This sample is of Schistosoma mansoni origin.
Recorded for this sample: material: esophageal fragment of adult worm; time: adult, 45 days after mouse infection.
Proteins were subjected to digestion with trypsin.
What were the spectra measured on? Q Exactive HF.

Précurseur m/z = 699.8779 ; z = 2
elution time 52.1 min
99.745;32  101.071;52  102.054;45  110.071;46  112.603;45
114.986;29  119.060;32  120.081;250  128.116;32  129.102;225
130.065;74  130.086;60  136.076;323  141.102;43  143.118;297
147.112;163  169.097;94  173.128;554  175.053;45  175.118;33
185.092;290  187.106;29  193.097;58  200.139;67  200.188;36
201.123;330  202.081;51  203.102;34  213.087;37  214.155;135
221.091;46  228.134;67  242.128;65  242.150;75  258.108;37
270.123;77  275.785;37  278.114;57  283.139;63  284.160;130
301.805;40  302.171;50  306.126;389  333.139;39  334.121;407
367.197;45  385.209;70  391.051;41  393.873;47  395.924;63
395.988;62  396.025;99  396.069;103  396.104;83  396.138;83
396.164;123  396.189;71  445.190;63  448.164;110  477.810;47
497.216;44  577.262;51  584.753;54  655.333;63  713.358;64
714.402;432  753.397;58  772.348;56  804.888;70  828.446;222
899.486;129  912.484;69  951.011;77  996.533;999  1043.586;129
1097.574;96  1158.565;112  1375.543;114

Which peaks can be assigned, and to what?
147.112 → y1
714.402 → y6
828.446 → y7
899.486 → y8
996.533 → y9
1097.574 → y10
201.123 → b2
302.171 → b3
129.102 → y1-H2O
130.086 → y1-NH3
284.160 → b3-H2O
385.209 → b4-H2O
173.128 → a2
283.139 → int(PAN)
102.054 → Imm-E

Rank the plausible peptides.
SLTTPANPDELLK (99%)

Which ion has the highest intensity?
The ion observed at m/z 996.533 is y9. It represents the last 9 residues (PANPDELLK), charge 1+.

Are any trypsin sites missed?
Zero.